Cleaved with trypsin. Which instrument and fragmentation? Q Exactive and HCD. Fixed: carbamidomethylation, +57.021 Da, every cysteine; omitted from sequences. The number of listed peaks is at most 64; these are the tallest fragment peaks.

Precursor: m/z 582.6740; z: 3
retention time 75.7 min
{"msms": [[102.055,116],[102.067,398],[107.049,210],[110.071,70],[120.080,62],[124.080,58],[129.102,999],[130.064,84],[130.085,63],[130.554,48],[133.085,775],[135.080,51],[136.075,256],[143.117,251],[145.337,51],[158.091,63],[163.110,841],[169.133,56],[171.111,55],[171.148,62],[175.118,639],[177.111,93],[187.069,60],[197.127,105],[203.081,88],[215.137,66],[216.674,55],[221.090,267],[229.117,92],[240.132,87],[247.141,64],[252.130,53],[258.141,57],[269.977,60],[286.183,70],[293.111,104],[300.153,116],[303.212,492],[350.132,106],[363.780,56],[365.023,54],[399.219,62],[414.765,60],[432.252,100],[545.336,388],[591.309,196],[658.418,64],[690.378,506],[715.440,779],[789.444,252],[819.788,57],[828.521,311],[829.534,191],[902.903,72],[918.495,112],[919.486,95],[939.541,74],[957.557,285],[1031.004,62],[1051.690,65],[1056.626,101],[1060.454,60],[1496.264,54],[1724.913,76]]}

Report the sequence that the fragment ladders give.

The precursor at m/z 582.6740, charge 3+, has a neutral mass of 1745.000 Da.

Stepping through the y ions from the C-terminus, beginning from water plus a proton (19.018):
y1 175.118: +156.100 = R
y2 303.212: +128.094 = K
y3 432.252: +129.040 = E
y4 545.336: +113.084 = L/I
y5 658.418: +113.082 = L/I
y6 715.440: +57.022 = G
y7 828.521: +113.081 = L/I
y8 957.557: +129.036 = E
y9 1056.626: +99.069 = V
From: last y ion; to: whole peptide (MH+); difference: 689.38 = a gap of unknown composition

b-ion ladder, read starting at the N-terminus, from a single proton (1.007):
b ion 591.309: +590.302 = a gap of unknown composition
b ion 690.378: +99.069 = V
b ion 789.444: +99.066 = V
b ion 918.495: +129.051 = E

These singly charged ions give only part of the sequence: [gap 590.302]VVELGLLEKR. L = Leu or Ile.

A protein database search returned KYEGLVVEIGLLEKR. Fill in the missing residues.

590.302 Da is KYEGL, whose residues add up to 590.306.
Its calculated mass is 1745.009 Da, and the precursor gives 1745.000.

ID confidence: firm
Fragment matches: 175.118 = y1, 303.212 = y2, 432.252 = y3, 545.336 = y4, 658.418 = y5, 715.440 = y6, 828.521 = y7, 414.765 = y7^2, 957.557 = y8, 1056.626 = y9, 591.309 = b5, 690.378 = b6, 789.444 = b7, 918.495 = b8, 158.091 = y1-NH3, 286.183 = y2-NH3, 143.117 = internal GL-CO, 171.111 = internal GL, 187.069 = internal EG, 229.117 = internal VE, 240.132 = internal EK-H2O, 258.141 = internal EK, 293.111 = internal YE, 300.153 = internal EGL, 350.132 = internal YEG, 399.219 = internal EGLV, 102.055 = imm(E), 136.075 = imm(Y)